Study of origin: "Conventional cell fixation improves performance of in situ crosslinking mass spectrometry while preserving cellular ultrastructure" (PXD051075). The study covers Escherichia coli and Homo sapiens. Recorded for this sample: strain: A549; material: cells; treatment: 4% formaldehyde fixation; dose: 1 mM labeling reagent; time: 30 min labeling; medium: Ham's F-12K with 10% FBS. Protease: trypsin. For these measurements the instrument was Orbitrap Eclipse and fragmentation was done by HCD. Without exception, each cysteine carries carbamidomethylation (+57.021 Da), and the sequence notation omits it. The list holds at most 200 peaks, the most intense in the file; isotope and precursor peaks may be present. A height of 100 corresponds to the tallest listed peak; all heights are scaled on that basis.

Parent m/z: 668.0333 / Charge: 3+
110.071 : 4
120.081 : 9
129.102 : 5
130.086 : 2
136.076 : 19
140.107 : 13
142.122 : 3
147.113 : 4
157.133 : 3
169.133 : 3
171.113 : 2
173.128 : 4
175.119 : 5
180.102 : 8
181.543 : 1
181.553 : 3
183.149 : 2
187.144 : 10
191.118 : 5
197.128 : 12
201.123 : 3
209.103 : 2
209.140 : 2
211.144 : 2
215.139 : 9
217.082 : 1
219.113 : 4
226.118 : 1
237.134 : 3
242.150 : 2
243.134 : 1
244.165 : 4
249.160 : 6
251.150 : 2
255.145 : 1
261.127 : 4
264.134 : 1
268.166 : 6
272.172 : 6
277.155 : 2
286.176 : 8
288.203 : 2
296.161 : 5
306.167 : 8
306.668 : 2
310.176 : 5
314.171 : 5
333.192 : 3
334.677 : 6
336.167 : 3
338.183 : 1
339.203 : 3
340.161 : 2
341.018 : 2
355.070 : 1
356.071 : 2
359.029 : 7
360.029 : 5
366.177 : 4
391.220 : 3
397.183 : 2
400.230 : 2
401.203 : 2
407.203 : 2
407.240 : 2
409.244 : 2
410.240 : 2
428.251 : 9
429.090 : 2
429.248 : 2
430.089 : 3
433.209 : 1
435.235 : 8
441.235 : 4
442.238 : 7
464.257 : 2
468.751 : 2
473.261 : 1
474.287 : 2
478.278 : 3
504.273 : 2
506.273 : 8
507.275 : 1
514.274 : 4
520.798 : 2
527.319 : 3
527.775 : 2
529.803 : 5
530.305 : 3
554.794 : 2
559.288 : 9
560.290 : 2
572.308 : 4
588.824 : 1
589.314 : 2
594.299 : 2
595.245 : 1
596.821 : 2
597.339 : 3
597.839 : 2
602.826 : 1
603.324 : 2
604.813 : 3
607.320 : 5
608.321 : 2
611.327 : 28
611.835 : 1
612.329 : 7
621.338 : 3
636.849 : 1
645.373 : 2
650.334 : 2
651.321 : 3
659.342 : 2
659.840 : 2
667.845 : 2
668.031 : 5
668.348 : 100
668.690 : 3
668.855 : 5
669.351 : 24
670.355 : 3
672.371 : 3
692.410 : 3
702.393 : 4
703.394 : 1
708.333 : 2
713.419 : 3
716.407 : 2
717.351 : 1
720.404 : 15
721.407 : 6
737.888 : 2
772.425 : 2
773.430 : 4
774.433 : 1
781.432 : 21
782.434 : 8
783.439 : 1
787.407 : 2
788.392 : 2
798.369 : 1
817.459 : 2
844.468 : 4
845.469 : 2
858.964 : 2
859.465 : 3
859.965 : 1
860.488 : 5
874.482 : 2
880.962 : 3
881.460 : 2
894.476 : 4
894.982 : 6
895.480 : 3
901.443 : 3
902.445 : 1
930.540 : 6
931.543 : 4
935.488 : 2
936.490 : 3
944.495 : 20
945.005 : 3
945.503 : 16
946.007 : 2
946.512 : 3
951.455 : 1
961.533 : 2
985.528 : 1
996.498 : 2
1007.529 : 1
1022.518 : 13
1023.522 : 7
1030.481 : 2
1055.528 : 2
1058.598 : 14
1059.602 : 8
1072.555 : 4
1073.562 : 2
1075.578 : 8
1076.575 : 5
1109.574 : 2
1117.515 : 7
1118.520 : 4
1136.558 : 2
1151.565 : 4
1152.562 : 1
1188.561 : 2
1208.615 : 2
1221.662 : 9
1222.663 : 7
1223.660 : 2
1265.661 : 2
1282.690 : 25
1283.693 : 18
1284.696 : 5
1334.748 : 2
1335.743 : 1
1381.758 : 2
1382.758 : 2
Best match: ITAPTHVPLQYIGPNQPR
Certainty: 99%
Lower-ranked matches: nothing close
Monoisotopic mass: 2001.0796 Da
Error: -0.8 ppm
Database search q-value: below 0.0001
From protein: Serine--tRNA ligase, mitochondrial (SARS2, Q9NP81)
Location: 490-507
Observed mass: 2001.078 Da
Order not fixed by the main ion series: I1-T2, P4-H6
Identified fragments:
| m/z | ion |
|---|---|
| 110.071 | imm. H |
| 136.076 | imm. Y |
| 171.113 | int. IG |
| 175.119 | y1 |
| 183.149 | int. PL-CO |
| 187.144 | a2 |
| 197.128 | b2-H2O |
| 209.140 | int. HV-CO |
| 211.144 | int. PL |
| 215.139 | b2 |
| 226.118 | int. QP |
| 237.134 | int. HV |
| 242.150 | int. LQ |
| 249.160 | int. YI-CO |
| 255.145 | y2-NH3 |
| 268.166 | b3-H2O |
| 272.172 | y2 |
| 277.155 | int. YI |
| 286.176 | b3 |
| 306.167 | y5++ |
| 306.668 | y5++ 13C |
| 334.677 | y6++ |
| 336.167 | int. PTH |
| 338.183 | int. THV |
| 339.203 | int. PLQ |
| 340.161 | int. PNQ |
| 391.220 | y7++ |
| 397.183 | int. GPNQ |
| 400.230 | y3 |
| 407.203 | int. APTH |
| 435.235 | int. PTHV |
| 514.274 | y4 |
| 520.798 | b10-H2O++ |
| 529.803 | b10++ |
| 530.305 | b10++ 13C |
| 594.299 | y5-NH3 |
| 602.826 | b11-NH3++ |
| 603.324 | b6-H2O |
| 611.327 | y5 |
| 612.329 | y5 13C |
| 621.338 | b6 |
| 645.373 | int. PTHVPL |
| 651.321 | y6-NH3 |
| 668.031 | precursor+++ |
| 672.371 | int. PLQYIG |
| 692.410 | a7 |
| 702.393 | b7-H2O |
| 703.394 | b7-H2O 13C |
| 720.404 | b7 |
| 721.407 | b7 13C |
| 781.432 | y7 |
| 782.434 | y7 13C |
| 783.439 | y7 13C2 |
| 817.459 | b8 |
| 858.964 | y15++ |
| 859.465 | y15++ 13C |
| 859.965 | y15++ 13C2 |
| 894.476 | y16++ |
| 894.982 | y16++ 13C |
| 895.480 | y16++ 13C2 |
| 930.540 | b9 |
| 931.543 | b9 13C |
| 936.490 | y17-NH3++ |
| 944.495 | y8 |
| 945.503 | y8 13C |
| 946.512 | y8 13C2 |
| 1055.528 | y9-NH3 |
| 1058.598 | b10 |
| 1059.602 | b10 13C |
| 1072.555 | y9 |
| 1073.562 | y9 13C |
| 1221.662 | b11 |
| 1222.663 | b11 13C |
| 1223.660 | b11 13C2 |
| 1265.661 | y11-NH3 |
| 1282.690 | y11 |
| 1283.693 | y11 13C |
| 1284.696 | y11 13C2 |
| 1334.748 | b12 |
| 1335.743 | b12 13C |
| 1381.758 | y12 |
| 1382.758 | y12 13C |